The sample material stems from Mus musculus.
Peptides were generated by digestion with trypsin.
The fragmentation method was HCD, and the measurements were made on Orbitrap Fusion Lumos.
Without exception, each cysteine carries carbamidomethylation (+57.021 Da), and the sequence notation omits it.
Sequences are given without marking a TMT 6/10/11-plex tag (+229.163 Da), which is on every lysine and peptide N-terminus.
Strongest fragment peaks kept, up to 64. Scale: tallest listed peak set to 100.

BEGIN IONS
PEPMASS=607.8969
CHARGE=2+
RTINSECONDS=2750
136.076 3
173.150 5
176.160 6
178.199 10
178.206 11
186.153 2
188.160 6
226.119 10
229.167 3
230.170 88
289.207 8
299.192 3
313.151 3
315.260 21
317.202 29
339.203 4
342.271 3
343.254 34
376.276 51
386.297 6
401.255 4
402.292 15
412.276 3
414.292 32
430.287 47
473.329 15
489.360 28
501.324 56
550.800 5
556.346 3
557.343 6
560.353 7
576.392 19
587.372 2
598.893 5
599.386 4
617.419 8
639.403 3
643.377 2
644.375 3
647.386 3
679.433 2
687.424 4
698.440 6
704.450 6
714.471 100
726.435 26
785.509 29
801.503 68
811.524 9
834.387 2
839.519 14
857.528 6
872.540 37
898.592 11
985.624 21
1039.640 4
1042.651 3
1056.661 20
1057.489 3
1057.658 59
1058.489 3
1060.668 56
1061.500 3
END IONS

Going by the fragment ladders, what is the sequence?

Given a precursor m/z of 607.8969 and a charge of 2+, the neutral mass equals 1213.779 Da.

y ions, from the C-terminus, starting at water plus a proton (19.018):
y1 376.276: +357.258 = K(+229.16)
y2 489.360: +113.084 = L/I
y3 576.392: +87.032 = S
y4 704.450: +128.058 = Q
y5 801.503: +97.053 = P
y6 872.540: +71.037 = A
Final y -> MH+: 342.25 = L/I with the terminal +229.16

b ions read from the N-terminal end; the starting point is a proton (1.007):
b1 343.254: +342.247 = L/I with the terminal +229.16
b2 414.292: +71.038 = A
b4 639.403: +225.111 = possibly P + Q (order not shown)
b5 726.435: +87.032 = S
b6 839.519: +113.084 = L/I
Delta mass, final b ion to full peptide (MH+ minus water): 357.26 = K(+229.16)

Record: peptide IAPQSLK, matched; mass 1213.780 Da, calculated. Telling L from I takes more than these masses.

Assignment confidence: very strong, 99%
Fragment ions: whole tag 230.170, internal-PQS 313.151, a(1) 315.260, b(1) 343.254, y(1) 376.276, a(2) 386.297, y(5)²⁺ 401.255, b(2) 414.292, y(2) 489.360, y(3) 576.392, p-H2O²⁺ 598.893, p-NH3²⁺ 599.386, b(4) 639.403, y(4)-NH3 687.424, a(5) 698.440, y(4) 704.450, b(5) 726.435, y(5) 801.503, a(6) 811.524, b(6) 839.519, y(6) 872.540